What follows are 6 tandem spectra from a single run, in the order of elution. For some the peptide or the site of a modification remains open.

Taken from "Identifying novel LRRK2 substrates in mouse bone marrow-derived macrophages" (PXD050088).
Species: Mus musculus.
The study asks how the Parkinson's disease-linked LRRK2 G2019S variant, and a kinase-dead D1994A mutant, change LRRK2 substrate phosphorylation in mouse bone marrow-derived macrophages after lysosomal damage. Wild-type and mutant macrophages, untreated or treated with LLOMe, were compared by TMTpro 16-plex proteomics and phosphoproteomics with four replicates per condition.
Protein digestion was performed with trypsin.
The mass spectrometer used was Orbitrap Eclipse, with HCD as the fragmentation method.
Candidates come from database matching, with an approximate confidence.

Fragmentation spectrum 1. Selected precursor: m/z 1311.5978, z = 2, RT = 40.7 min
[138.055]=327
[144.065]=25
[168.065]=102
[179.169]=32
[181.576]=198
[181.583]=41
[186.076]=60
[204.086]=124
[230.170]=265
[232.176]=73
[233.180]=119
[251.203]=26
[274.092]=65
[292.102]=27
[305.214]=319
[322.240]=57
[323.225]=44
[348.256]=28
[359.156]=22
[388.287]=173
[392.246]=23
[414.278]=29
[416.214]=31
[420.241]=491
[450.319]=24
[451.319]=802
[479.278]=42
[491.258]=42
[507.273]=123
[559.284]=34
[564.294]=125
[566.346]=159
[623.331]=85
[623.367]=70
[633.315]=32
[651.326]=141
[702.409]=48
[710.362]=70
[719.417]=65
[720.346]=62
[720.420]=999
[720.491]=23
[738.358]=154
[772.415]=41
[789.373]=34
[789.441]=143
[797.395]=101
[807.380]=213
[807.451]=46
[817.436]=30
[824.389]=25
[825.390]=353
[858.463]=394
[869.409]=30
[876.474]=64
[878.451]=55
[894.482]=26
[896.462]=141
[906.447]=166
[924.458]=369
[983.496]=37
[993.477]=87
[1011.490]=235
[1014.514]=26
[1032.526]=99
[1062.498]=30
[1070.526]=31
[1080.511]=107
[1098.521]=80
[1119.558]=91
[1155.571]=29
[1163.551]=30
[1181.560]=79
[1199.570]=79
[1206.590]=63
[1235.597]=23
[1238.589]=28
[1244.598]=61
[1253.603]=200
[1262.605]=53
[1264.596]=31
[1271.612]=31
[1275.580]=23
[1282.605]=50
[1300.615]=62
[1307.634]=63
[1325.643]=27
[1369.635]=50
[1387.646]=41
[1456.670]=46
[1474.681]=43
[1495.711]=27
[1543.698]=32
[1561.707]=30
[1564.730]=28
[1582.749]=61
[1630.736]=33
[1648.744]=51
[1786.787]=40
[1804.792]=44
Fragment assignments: y1+ +K[TMTpro] 451.319, y2+ +D 566.346, y3+ +G 623.367, y4+ +P 720.420, b1+ +[TMTpro]-D 420.241, b2+ +S 507.273, b3+ +G 564.294, b4+ +S 651.326, b5+ +S 738.358, b6+ +S 825.390, b7+ +V 924.458, b8+ +S 1011.490, b9+ +S 1098.521, b10+ +T 1199.570, b11+ +T 1300.615, b12+ +S 1387.646, b13+ +S 1474.681, b14+ +S 1561.707, b15+ +S 1648.744, y4-H2O+ 702.409, y5-H3PO4+ 789.441, y5-H2O+ 869.409, y6-H3PO4+ 876.474, y11-H3PO4+ 1325.643, b4-H2O+ 633.315, b5-H2O+ 720.346, b6-H2O+ 807.380, b7-H2O+ 906.447, b8-H2O+ 993.477, b9-H2O+ 1080.511, b10-H2O+ 1181.560, b11-H2O+ 1282.605, b12-H2O+ 1369.635, b13-H2O+ 1456.670, b14-H2O+ 1543.698, b15-H2O+ 1630.736, b17-H3PO4+ 1804.792, a1+ 392.246, a2+ 479.278, a4+ 623.331, a5+ 710.362, a6+ 797.395, a7+ 896.462, a8+ 983.496, a9+ 1070.526, precursor-H3PO4++ 1262.605, tag ion 305.214
Top candidate: [TMTpro]-DSGSSSVSSTTSSSSSS[Phospho]PGDK[TMTpro] (80%); else [TMTpro]-DSGSSSVSSTTSSSSS[Phospho]SPGDK[TMTpro] (10%); else [TMTpro]-DSGSSSVSSTTSSSS[Phospho]SSPGDK[TMTpro] (10%)
Localization is not certain.

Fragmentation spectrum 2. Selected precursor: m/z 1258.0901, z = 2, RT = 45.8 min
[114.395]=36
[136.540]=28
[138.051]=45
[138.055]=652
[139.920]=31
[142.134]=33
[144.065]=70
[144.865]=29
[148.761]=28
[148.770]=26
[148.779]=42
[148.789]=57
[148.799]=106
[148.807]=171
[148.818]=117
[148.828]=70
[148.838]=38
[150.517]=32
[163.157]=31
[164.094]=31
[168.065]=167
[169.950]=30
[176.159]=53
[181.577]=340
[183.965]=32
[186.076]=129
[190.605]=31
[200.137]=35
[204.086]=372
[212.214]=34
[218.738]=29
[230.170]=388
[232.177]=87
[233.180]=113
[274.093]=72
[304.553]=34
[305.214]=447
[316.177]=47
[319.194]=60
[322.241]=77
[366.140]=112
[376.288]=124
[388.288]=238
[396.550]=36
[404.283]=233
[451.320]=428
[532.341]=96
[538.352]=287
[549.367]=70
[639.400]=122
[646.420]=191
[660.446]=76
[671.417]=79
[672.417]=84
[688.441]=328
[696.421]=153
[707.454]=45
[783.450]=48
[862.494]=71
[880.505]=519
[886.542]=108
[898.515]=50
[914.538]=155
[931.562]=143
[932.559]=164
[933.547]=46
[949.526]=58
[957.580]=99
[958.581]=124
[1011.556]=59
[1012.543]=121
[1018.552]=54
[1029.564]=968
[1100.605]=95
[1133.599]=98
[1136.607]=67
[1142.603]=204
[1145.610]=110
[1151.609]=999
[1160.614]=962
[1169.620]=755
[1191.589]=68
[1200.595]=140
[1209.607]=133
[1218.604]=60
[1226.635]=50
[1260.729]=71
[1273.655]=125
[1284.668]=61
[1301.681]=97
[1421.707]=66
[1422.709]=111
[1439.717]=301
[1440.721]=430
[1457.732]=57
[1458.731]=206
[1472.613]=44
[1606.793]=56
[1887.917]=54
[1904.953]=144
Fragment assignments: y1+ +K[TMTpro] 451.320, y2+ +S 538.352, y3+ +T 639.400, y4+ +G 696.421, y5+ +S 783.450, y6+ +P 880.505, b1+ +[TMTpro]-V 404.283, b2+ +Q 532.341, b3+ +R 688.441, b5+ +PE 914.538, b6+ +D 1029.564, b7+ +A 1100.605, b10+ +SGG 1301.681, y6-H2O+ 862.494, y7-H3PO4+ 949.526, b3-NH3+ 671.417, b6-H2O+ 1011.556, b6-NH3+ 1012.543, b8-H2O+ 1169.620, b9-H2O+ 1226.635, a1+ 376.288, a3+ 660.446, a5+ 886.542, tag ion 305.214
Top candidate: [TMTpro]-VQRPEDASGGS[Phospho]S[Phospho]PSGTSK[TMTpro] (60%); else [TMTpro]-VQRPEDAS[Phospho]GGSS[Phospho]PSGTSK[TMTpro] (35%)
Localization is not certain.

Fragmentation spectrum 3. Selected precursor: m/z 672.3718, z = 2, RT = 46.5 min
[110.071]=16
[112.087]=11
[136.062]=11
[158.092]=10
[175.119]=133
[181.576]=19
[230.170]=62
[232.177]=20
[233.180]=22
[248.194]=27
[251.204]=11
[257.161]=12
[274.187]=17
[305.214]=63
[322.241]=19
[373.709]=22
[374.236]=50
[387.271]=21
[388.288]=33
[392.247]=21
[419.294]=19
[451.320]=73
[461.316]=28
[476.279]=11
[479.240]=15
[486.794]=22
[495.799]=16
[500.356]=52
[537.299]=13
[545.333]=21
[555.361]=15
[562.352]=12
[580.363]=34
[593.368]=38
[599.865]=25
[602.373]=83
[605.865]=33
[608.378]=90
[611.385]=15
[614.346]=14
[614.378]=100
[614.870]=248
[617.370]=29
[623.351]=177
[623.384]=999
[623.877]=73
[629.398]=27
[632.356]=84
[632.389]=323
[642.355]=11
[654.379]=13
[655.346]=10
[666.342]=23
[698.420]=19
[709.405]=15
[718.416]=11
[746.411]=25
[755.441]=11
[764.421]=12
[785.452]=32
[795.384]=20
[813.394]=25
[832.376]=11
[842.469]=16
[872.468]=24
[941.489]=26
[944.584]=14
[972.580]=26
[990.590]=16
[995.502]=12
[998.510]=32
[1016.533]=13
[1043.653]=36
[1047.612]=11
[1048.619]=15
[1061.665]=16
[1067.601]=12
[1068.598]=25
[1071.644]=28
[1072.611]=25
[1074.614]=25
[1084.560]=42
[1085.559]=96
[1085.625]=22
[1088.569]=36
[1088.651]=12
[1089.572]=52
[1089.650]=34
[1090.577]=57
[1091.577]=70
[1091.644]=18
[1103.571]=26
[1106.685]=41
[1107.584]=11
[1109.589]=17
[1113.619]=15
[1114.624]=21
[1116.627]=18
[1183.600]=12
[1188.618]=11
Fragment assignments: y1+ +R 175.119, y2+ +V 274.187, y3+ +L 387.271, y4+ +L 500.356, y5+ +E 629.398, b1+ +[TMTpro]-R 461.316, b5++ 479.240, y1-NH3+ 158.092, y2-NH3+ 257.161, y5-H2O+ 611.385, y6-H3PO4+ 698.420, y7-H3PO4+ 785.452, b3-H3PO4+ 617.370, b4-H3PO4+ 746.411, b4-H3PO4++ 373.709, b6-H3PO4+ 972.580, b6-H3PO4++ 486.794, b7-H3PO4+ 1071.644, precursor-H3PO4++ 623.384, R-NH3 immonium 112.087, tag ion 305.214
Top candidate: [TMTpro]-RSS[Phospho]ELLVR (80%); else [TMTpro]-RS[Phospho]SELLVR (20%)
Localization is not certain.

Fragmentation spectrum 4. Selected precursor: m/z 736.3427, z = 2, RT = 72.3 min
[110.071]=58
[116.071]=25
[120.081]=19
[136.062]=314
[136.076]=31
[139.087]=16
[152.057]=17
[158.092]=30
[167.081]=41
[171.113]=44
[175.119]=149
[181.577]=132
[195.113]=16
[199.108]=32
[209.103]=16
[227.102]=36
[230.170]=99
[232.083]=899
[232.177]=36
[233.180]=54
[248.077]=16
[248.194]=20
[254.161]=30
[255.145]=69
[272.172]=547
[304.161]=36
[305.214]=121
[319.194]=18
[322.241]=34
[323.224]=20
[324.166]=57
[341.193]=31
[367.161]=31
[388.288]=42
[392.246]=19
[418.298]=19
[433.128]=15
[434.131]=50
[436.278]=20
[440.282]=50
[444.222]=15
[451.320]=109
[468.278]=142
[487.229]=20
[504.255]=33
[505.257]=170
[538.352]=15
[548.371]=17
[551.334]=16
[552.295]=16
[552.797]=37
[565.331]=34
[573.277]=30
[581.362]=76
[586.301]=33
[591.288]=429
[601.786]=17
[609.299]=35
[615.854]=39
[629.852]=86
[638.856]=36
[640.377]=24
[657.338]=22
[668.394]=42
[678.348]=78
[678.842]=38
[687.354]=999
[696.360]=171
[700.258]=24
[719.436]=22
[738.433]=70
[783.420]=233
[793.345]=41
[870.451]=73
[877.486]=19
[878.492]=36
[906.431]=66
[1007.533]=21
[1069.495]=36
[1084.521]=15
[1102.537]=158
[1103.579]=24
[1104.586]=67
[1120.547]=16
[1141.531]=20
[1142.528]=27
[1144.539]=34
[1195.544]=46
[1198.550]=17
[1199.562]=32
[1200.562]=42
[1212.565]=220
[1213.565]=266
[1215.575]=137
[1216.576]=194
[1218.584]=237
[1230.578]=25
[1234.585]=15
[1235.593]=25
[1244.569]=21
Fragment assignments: y1+ +R 175.119, y2+ +P 272.172, b1+ +[TMTpro]-Y 468.278, b2+ +L 581.362, b3+ +S 668.394, b4+ +D 783.420, b5+ +S 870.451, y1-NH3+ 158.092, y2-H2O+ 254.161, y2-NH3+ 255.145, y3-H3PO4+ 341.193, y4-H3PO4+ 504.255, y5-H3PO4+ 591.288, y7-H3PO4+ 793.345, y8-H3PO4+ 906.431, b7-H3PO4+ 1102.537, a1+ 440.282, precursor-H3PO4++ 687.354, Y immonium 136.076, tag ion 305.214
Top candidate: [TMTpro]-YLSDSYS[Phospho]PR (99%)
Molecular formula: C56[13C]7H96N13[15N]2O23P
Mass error: -0.6 ppm
Cleavages seen: 7 of 8

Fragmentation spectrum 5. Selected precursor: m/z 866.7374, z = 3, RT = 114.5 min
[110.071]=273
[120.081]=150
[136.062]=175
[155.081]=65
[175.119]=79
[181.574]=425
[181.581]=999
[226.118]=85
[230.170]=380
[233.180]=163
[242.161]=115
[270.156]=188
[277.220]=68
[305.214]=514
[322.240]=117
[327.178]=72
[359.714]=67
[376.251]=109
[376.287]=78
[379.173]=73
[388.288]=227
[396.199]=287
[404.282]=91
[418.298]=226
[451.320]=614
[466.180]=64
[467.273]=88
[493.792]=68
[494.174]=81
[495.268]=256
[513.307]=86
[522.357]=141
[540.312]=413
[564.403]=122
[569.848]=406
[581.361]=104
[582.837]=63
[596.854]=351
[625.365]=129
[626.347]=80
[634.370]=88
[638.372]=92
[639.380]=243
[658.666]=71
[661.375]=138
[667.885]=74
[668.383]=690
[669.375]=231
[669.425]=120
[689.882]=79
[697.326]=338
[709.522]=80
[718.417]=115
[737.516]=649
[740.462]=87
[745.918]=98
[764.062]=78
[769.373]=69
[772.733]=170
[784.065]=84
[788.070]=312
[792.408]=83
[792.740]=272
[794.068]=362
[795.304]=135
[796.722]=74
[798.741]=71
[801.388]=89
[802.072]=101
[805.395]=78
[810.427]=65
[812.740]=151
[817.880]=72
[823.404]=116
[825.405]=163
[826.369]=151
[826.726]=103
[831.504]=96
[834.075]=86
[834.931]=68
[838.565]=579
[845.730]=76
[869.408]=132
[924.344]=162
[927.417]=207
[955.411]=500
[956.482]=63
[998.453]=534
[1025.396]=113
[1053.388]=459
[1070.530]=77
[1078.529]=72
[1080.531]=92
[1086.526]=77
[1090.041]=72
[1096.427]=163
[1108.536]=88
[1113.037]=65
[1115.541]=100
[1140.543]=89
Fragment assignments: y1+ +K[TMTpro] 451.320, y2+ +A 522.357, y3+ +F 669.425, y4+ +A 740.462, y6++ +RE 513.307, y7++ +L 569.848, y8++ +E 634.370, b2+ +[Acetyl]-AR 270.156, b3+ +G 327.178, b4+ +S[Phospho] 494.174, b7+ +VSD 795.304, b8+ +E 924.344, b9+ +E 1053.388, y8-H2O++ 625.365, b4-H3PO4+ 396.199, b5-H3PO4+ 495.268, b7-H3PO4+ 697.326, b8-H3PO4+ 826.369, b9-H3PO4+ 955.411, a2+ 242.161, a4+ 466.180, a9+ 1025.396, precursor-H3PO4+++ 834.075, F immonium 120.081, tag ion 305.214
Top candidate: [Acetyl]-ARGS[Phospho]VSDEEM[Oxidation]MELREAFAK[TMTpro] (50%); else [Acetyl]-ARGS[Phospho]VSDEEMM[Oxidation]ELREAFAK[TMTpro] (45%)
Localization is not certain.

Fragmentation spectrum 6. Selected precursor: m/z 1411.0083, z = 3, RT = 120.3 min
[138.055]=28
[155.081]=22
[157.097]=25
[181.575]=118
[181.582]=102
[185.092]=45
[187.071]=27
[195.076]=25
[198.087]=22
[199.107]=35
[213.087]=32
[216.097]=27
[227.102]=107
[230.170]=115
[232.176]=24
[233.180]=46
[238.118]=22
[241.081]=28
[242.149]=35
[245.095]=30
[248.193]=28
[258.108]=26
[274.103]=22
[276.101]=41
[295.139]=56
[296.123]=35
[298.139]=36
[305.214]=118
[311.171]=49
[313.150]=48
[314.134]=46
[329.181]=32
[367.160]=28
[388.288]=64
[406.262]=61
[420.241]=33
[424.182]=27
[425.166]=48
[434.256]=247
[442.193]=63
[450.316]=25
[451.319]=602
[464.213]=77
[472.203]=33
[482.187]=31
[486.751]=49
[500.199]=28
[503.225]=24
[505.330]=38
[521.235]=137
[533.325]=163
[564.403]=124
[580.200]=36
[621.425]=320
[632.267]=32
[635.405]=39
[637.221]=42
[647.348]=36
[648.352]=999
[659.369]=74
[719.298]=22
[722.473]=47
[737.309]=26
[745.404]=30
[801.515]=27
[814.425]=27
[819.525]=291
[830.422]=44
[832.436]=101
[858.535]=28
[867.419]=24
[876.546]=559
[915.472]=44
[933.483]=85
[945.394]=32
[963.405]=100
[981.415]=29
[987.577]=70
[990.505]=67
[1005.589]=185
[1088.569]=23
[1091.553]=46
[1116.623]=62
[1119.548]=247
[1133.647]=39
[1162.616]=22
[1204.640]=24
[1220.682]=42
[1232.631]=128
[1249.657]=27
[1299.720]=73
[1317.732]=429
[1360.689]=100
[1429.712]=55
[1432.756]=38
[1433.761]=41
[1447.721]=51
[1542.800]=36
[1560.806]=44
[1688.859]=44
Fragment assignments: y1+ +K[TMTpro] 451.319, y2+ +L 564.403, y3+ +G 621.425, y4+ +T 722.473, y5+ +P 819.525, y6+ +G 876.546, y7+ +E 1005.589, y8+ +Q 1133.647, y9+ +S 1220.682, y10+ +P 1317.732, y10++ 659.369, y11+ +D 1432.756, b1+ +[TMTpro]-E 434.256, b2+ +V 533.325, b3+ +D 648.352, b4+ +P 745.404, b5+ +S 832.436, b6+ +T 933.483, b7+ +G 990.505, b8+ +E 1119.548, b9+ +L 1232.631, b10+ +Q 1360.689, b11+ +S 1447.721, b12+ +L 1560.806, b13+ +Q 1688.859, y5-H2O+ 801.515, y6-H2O+ 858.535, y7-H2O+ 987.577, y8-NH3+ 1116.623, y10-H2O+ 1299.720, b5-H2O+ 814.425, b6-H2O+ 915.472, b11-H2O+ 1429.712, b12-H2O+ 1542.800, a1+ 406.262, a2+ 505.330, a8+ 1091.553, a9+ 1204.640, int. GP 155.081, int. PS-CO 157.097, int. PS 185.092, int. GE 187.071, int. QS-H2O 198.087, int. PT 199.107, int. DP 213.087, int. QS 216.097, int. PE 227.102, int. LQ 242.149, int. M[Oxidation]P 245.095, int. QE 258.108, int. SEG 274.103, int. QM[Oxidation] 276.101, int. PSQ-H2O 295.139, int. PES-H2O 296.123, int. LQS-H2O 311.171, int. PSQ 313.150, int. PES 314.134, int. LQS 329.181, int. PSQE 442.193, int. PSTGE 472.203, int. PESEG 500.199, int. PS[Phospho]SLD 580.200, tag ion 305.214, y11+ isotope 1433.761
Top candidate: [TMTpro]-EVDPSTGELQSLQM[Oxidation]PESEGPS[Phospho]SLDPSQEGPTGLK[TMTpro] (35%); else [TMTpro]-EVDPSTGELQSLQM[Oxidation]PESEGPSS[Phospho]LDPSQEGPTGLK[TMTpro] (35%); else [TMTpro]-EVDPSTGELQSLQM[Oxidation]PES[Phospho]EGPSSLDPSQEGPTGLK[TMTpro] (30%)
Localization is not certain.